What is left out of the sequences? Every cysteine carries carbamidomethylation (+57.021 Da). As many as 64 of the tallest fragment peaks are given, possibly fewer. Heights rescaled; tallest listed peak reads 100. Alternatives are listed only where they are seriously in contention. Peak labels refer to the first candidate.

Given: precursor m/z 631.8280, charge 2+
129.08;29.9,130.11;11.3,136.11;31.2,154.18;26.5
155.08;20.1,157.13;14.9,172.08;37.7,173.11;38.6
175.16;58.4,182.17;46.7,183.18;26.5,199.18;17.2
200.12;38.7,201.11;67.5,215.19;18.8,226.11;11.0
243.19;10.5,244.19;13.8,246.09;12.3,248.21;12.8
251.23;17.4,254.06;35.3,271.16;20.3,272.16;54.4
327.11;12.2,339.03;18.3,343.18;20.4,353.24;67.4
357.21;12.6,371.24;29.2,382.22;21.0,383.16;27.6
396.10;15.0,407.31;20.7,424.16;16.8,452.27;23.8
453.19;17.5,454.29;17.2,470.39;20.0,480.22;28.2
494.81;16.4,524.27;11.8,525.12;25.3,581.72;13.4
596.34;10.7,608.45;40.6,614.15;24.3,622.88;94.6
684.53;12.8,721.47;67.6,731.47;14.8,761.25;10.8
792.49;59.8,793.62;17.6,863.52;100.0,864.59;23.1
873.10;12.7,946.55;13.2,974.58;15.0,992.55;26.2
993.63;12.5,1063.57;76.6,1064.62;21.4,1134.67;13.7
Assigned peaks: 136.11 (Y immonium); 157.13 (y1-H2O+); 172.08 (a2+); 175.16 (y1+); 182.17 (b2-H2O+); 200.12 (b2+); 243.19 (a3+); 246.09 (y2+); 254.06 (b3-NH3+); 271.16 (b3+); 382.22 (b4-H2O+); 383.16 (b4-NH3+); 480.22 (y4+); 524.27 (b6-H2O+); 608.45 (y5+); 622.88 (precursor-H2O++); 721.47 (y6+); 792.49 (y7+); 793.62 (y7+ iso1); 863.52 (y8+); 864.59 (y8+ iso1); 974.58 (y9-H2O+); 992.55 (y9+); 993.63 (y9+ iso1); 1063.57 (y10+); 1064.62 (y10+ iso1); 1134.67 (y11+)
ID: QAAEAALQAYAR, 0.99
Molecular formula: C54H87N17O18
Precursor error: -0.0 ppm
Share of listed intensity explained: 54%
Cleavages seen: 10 of 11
Species: Mycolicibacterium smegmatis

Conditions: This one is from Mycolicibacterium smegmatis. Experimental condition: material: whole cells; medium: Middlebrook 7H9; time: mid-exponential phase (OD600 0.8); genotype: nagA deletion mutant. The digest was prepared with trypsin. The instrument used was Orbitrap Fusion. Fragment tolerance: 0.5 m/z.